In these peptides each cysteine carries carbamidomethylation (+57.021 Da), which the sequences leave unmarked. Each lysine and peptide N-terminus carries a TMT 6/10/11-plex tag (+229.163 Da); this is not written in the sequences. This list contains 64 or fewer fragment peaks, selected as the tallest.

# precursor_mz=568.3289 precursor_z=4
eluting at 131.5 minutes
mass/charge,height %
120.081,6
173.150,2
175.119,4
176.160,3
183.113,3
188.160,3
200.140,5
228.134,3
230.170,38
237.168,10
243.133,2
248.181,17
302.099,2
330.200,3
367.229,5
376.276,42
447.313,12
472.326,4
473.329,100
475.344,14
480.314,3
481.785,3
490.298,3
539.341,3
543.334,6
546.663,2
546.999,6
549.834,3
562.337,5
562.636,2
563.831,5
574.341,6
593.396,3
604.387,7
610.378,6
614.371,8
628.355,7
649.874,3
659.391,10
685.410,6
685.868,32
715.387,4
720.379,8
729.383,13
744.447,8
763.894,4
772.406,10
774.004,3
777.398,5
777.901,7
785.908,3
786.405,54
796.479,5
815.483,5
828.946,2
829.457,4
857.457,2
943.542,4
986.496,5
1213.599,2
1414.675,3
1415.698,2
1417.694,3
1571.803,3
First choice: HLLRETFEDSNLIPK
Certainty: 99%
Modifications: only the fixed ones
Monoisotopic mass: 2269.2836 Da
Precursor mass error: +1.3 ppm
Matched intensity: 63%
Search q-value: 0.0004
Protein: Asparagine synthetase [glutamine-hydrolyzing] (ASNS, P08243)
Protein positions: 446-460
Species: Homo sapiens
Neutral mass: 2269.286 Da
Annotation:
  376.28 y1
  473.33 y2
  237.17 y2^2+
  367.23 b1
  480.31 b2
  593.40 b3
  490.30 b6^2+
  563.83 b7^2+
  628.36 b8^2+
  685.87 b9^2+
  729.38 b10^2+
  1571.80 b11
  786.41 b11^2+
  943.54 y14-H2O^2+
  481.79 b6-NH3^2+
  720.38 b10-H2O^2+
  777.40 b11-H2O^2+
  200.14 internal NL-CO
  228.13 internal NL
  120.08 imm. F
  230.17 tag ion
  777.90 b11-H2O^2+ iso1

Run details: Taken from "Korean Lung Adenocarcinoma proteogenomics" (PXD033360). Source organism: Homo sapiens. Sample details: material: lung tissue; clinical group: never-smoker lung adenocarcinoma without EGFR or ALK alteration; extract: tryptic peptides, high-pH reversed-phase fraction, global proteome; fraction: 6. The proteins underwent trypsin digestion. Instrument used: Q Exactive. Fragmentation used: HCD.